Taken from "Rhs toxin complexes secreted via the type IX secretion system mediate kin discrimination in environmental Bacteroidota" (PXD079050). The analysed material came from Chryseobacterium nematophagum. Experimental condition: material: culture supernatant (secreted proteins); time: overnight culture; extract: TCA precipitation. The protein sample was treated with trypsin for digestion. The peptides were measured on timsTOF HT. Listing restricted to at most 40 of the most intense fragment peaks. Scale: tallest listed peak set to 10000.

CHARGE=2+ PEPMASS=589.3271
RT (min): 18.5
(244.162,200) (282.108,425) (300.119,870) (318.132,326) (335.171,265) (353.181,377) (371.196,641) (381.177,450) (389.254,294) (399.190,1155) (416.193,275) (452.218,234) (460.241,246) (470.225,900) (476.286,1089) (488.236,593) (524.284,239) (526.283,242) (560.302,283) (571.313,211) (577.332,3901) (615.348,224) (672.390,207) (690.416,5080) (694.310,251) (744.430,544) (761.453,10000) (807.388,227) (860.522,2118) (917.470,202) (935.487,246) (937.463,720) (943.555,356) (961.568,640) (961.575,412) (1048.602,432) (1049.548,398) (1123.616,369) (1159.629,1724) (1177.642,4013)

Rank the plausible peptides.
ESTVAITSNKK [99%]

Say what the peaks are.
389.254: y3; 476.286: y4; 577.332: y5; 690.416: y6; 761.453: y7; 860.522: y8; 961.568: y9; 1048.602: y10; 318.132: b3; 488.236: b5; 560.302: y5-NH3; 744.430: y7-NH3; 943.555: y9-H2O; 300.119: b3-H2O; 399.190: b4-H2O; 470.225: b5-H2O; 460.241: a5; 1177.642: precursor

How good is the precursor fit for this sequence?
Computed m/z 589.3248, giving +3.9 ppm error.